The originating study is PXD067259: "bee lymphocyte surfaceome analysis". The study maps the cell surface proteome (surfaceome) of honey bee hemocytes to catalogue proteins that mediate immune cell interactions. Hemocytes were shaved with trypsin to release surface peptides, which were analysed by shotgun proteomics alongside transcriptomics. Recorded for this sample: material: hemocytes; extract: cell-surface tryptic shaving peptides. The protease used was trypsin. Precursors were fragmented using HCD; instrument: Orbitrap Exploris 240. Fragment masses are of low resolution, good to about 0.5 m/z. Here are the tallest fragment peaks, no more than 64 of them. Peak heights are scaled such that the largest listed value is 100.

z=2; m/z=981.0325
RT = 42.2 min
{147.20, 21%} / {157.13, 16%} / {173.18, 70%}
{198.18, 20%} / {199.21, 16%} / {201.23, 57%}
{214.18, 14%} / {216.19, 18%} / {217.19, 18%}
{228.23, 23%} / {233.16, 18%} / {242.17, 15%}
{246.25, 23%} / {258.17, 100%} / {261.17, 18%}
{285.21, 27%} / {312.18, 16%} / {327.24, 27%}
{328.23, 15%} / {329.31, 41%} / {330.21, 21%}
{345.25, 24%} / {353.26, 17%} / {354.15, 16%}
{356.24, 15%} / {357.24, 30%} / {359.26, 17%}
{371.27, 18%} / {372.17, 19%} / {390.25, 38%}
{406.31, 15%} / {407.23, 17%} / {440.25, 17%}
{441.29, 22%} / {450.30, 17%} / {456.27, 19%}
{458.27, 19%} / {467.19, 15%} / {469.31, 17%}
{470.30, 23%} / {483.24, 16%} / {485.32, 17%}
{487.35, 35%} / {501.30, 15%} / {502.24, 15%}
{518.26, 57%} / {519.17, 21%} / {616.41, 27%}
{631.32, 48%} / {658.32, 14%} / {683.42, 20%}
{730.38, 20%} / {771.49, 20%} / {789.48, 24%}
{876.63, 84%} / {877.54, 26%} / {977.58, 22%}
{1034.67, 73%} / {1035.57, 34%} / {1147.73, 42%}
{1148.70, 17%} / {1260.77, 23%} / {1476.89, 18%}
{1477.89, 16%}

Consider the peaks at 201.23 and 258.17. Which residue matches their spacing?
Measured gap 56.94 versus residue mass 57.02: a match to glycine (G).

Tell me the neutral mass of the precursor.
The calculation (m/z − 1.00728) × 2 returns 1960.050 Da.

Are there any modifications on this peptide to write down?
None.

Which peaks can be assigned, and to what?
y1 +K = 147.20 | y2 +V = 246.25 | y3 +I = 359.26 | y4 +Q = 487.35 | y5 +E = 616.41 | y7 +PY = 876.63 | y8 +T = 977.58 | y9 +G = 1034.67 | y9^2 = 518.26 | y10 +I = 1147.73 | y11 +I = 1260.77 | y11^2 = 631.32 | y13 +SE = 1476.89 | b2 +SI = 201.23 | b3 +G = 258.17 | b4 +V = 357.24 | b5 +Q = 485.32 | y2-H2O = 228.23 | y4-H2O = 469.31 | y4-NH3 = 470.30 | b7-H2O = 683.42 | a2 = 173.18 | a4 = 329.31 | y7 M+1 = 877.54 | y9 M+1 = 1035.57 | y10 M+1 = 1148.70 | y13 M+1 = 1477.89

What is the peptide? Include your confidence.
SIGVQSEIIGTPYEQIVK
Confidence in the match: firm

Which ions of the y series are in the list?
y1, y2, y3, y4, y5, y7, y8, y9, y10, y11 and y13.